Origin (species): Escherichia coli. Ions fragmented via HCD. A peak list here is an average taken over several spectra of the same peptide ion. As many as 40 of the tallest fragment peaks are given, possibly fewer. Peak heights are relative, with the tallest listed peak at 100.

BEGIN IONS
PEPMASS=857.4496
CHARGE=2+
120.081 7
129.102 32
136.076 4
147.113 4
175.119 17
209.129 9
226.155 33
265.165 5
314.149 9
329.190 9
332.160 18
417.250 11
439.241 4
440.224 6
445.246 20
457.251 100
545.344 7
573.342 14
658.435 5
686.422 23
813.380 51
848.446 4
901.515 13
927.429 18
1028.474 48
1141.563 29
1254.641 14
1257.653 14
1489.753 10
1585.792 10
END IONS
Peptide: KPSFLITNPGSN(deam)QGPR
Chance of being right: 99%
Molecular formula: C75H120N22O24 | Calculated mass: 1712.8846 Da | Source protein: Alkyl hydroperoxide reductase subunit F (ahpF, P35340)
Peak labels: y1 175.119, y3 329.190, y4 457.251, y8 813.380, y9 927.429, y10 1028.474, y11 1141.563, y12 1254.641, y15 1585.792, b2 226.155, b5 573.342, b6 686.422, b8 901.515, b12 1257.653, y4-H2O 439.241, y4-NH3 440.224, b2-NH3 209.129, a5 545.344, a6 658.435, precursor-H2O++ 848.446, PSF-H2O internal 314.149, PSF internal 332.160, PSFL internal 445.246, F immonium 120.081